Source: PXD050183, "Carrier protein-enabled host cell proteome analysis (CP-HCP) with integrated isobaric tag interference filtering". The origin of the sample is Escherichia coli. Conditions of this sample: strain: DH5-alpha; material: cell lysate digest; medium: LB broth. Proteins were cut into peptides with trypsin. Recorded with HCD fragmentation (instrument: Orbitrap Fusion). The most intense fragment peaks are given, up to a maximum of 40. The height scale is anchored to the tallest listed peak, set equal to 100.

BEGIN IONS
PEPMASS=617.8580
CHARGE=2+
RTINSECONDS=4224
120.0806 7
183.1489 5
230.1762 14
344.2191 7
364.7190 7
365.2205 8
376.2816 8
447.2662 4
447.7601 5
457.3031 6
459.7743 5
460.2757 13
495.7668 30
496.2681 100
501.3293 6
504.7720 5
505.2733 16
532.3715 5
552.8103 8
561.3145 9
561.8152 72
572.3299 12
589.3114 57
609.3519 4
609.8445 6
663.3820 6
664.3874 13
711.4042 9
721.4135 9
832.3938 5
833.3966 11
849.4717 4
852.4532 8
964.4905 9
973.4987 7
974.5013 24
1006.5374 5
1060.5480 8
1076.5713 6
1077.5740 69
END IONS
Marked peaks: 663.3820 y_5; 344.2191 b_1; 457.3031 b_2; 572.3299 b_3; 364.7190 b_4++; 495.7668 b_6++; 711.4042 b_4-NH3; 973.4987 b_6-NH3; 609.3519 precursor-NH3++; 120.0806 F immonium
Suggested sequence: [+229.1629]-NLDRFDLL (near certain, 98%)
Elemental formula: C53[13C]4H92N13[15N]O16
Error: +7.6 ppm
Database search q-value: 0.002
Protein's organism: Escherichia coli
Neutral mass: 1233.701 Da
Termini: one end was not made by the enzyme
Order not fixed by the main ion series: F5-D6